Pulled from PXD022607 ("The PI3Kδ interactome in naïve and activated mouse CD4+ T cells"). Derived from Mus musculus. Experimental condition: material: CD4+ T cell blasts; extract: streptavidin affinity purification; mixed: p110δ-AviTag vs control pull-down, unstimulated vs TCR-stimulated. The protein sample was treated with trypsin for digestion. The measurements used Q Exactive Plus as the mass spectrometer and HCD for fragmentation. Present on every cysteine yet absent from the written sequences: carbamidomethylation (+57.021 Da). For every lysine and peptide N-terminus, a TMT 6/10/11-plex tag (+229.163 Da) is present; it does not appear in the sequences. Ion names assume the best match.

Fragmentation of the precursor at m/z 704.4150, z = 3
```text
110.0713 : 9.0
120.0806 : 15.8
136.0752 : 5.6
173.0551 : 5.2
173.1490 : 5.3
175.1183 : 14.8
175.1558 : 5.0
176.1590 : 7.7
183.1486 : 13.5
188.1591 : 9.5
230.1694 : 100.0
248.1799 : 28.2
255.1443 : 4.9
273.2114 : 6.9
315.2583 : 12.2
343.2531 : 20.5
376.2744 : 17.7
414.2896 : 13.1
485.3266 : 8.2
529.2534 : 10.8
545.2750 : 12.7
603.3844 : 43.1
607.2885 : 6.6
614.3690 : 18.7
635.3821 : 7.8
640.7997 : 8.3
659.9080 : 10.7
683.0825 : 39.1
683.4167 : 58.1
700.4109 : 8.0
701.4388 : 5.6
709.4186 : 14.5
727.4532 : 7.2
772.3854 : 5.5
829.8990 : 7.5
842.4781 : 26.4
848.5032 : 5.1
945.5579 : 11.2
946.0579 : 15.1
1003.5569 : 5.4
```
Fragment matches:
ion	m/z
y1 +K	376.2744
y6 2+	635.3821
b1 +L	343.2531
b2 +A	414.2896
b3 +A	485.3266
b4 +E	614.3690
b5 +L	727.4532
b6 +N[Deamidated]	842.4781
y4-CH4SO	701.4388
y5-CH4SO	848.5032
y6-CH4SO 2+	603.3844
a1	315.2583
parent-CH4SO 3+	683.0825
immonium F	120.0806
intact tag	230.1694
parent-CH4SO 3+ isotope	683.4167
Match: LAAELN[Deamidated]KFM[Oxidation]LEK
Conf.: 99%
PTMs: deamidation on N6 and oxidation on M9
Elemental formula: C88[13C]12H166N17[15N]3O26S
Monoisotopic mass: 2110.2316 Da
Precursor error: -4.0 ppm
Explained intensity: 63%
Bonds covered: 7 of 11
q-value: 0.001
Source protein: Propionyl-CoA carboxylase alpha chain, mitochondrial (Pcca, Q91ZA3)
Protein positions: 638-649
Taxon: Mus musculus
Measured neutral mass: 2110.223 Da